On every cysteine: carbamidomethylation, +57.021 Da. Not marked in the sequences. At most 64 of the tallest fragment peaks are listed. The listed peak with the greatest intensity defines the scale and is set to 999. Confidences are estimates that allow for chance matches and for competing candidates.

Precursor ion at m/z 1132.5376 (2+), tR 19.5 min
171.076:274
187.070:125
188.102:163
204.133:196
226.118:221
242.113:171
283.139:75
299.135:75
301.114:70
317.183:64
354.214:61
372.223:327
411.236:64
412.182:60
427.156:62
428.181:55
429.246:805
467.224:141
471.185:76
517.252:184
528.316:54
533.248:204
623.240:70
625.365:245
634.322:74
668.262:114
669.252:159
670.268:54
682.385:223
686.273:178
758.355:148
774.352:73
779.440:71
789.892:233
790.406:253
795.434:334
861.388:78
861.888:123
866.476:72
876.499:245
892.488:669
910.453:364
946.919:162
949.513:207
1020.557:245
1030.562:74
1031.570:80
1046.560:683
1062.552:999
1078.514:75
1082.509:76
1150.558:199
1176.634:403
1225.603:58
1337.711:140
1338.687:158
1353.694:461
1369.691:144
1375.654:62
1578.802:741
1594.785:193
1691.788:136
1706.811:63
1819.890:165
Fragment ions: 429.246 y_5+; 1578.802 y_18+; 1046.560 y_12+; 892.488 y_10+; 1353.694 y_15+; 910.453 y_21++; 795.434 y_9+; 372.223 y_4+; 171.076 int P[+15.9949]G; 625.365 y_7+; 789.892 y_18++; 682.385 y_8+; 226.118 int GAP; 949.513 y_11+; 533.248 int PGAP[+15.9949]GH; 204.133 y_2+; 686.273 b_8+; 242.113 int P[+15.9949]GA; 1819.890 y_21+; 946.919 b_22++; 669.252 b_8-NH3+; 467.224 int P[+15.9949]GAPGA; 187.070 b_2+; 668.262 b_8-H2O+; 283.139 int GAPG; 299.135 int GAP[+15.9949]G; 301.114 b_3+; 427.156 b_5-H2O+; 354.214 y_4-H2O+; 528.316 y_6+
Candidate sequences:
  GENGSP[+15.9949]GAPGAP[+15.9949]GHPGPP[+15.9949]GPVGPAGK (confidence 35%)
  GENGSP[+15.9949]GAPGAPGHP[+15.9949]GPP[+15.9949]GPVGPAGK (confidence 30%)
  another sequence or form (confidence 35%)
Positional isomers that this scan does not fully resolve.
Observed mass: 2263.061 Da

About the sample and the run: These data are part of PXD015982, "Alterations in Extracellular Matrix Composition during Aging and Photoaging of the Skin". Origin (species): Homo sapiens. Recorded for this sample: material: skin, inner arm (sun-protected); extract: insoluble ECM fraction (CNBr digest). The enzyme used for digestion was trypsin. Data acquired on LTQ Orbitrap Velos.